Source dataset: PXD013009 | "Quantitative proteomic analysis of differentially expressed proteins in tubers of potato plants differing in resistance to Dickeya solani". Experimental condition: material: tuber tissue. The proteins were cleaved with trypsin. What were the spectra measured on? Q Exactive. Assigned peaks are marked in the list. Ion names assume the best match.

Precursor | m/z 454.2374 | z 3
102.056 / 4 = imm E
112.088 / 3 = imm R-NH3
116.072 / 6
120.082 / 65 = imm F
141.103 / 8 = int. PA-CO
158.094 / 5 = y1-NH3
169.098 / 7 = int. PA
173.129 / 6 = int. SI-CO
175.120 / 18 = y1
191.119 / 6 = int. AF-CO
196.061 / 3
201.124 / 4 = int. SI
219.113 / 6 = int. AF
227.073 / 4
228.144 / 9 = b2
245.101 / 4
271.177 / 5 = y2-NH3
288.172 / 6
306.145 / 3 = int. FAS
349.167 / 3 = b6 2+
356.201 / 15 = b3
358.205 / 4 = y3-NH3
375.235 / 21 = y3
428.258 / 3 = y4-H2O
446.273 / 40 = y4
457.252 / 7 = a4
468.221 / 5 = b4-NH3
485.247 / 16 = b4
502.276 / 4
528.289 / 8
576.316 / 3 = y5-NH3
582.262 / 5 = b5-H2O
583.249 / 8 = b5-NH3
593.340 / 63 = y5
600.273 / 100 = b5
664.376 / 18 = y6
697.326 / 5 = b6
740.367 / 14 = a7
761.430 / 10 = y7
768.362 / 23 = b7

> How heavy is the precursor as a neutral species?
Neutral mass = 3 × (m/z − 1.00728) = 1359.690 Da.

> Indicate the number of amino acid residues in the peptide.
12 residues in total.

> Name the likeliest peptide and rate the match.
1. RAQEDPAFASIR [99%]

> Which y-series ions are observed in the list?
y1, y3, y4, y5, y6 and y7.